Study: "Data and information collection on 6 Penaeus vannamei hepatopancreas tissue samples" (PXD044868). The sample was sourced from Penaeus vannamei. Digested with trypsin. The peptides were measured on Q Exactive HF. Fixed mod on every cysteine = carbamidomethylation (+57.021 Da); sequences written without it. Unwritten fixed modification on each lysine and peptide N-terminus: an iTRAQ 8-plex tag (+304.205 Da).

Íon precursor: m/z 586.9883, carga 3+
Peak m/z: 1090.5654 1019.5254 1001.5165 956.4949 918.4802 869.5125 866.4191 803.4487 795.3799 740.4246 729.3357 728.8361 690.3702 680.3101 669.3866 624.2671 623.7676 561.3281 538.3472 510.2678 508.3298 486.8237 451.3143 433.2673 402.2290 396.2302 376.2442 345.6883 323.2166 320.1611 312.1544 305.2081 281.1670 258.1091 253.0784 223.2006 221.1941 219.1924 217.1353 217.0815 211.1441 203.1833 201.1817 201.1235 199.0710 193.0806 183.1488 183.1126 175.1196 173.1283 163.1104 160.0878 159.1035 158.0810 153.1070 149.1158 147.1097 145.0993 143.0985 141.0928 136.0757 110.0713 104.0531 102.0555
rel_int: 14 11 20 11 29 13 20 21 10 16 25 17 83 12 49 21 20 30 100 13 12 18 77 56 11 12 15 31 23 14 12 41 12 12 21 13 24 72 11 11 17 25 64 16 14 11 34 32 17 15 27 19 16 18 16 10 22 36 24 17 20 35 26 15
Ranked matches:
- QQEIDTAMSK: firm, 99%
PTMs: only the fixed ones
Elemental formula: C60[13C]14H127N19[15N]2O25S
Monoisotopic mass: 1757.9443 Da
Explained intensity: 35%
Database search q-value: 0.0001
Termini: one end was not made by the enzyme
Residues whose order the peaks leave open: none
Peak annotations: 451.3143 -> y1; 538.3472 -> y2; 669.3866 -> y3; 740.4246 -> y4; 956.4949 -> y6; 433.2673 -> b1; 561.3281 -> b2; 690.3702 -> b3; 803.4487 -> b4; 918.4802 -> b5; 1019.5254 -> b6; 1090.5654 -> b7; 1001.5165 -> b6-H2O; 102.0555 -> imm(E); 104.0531 -> imm(M)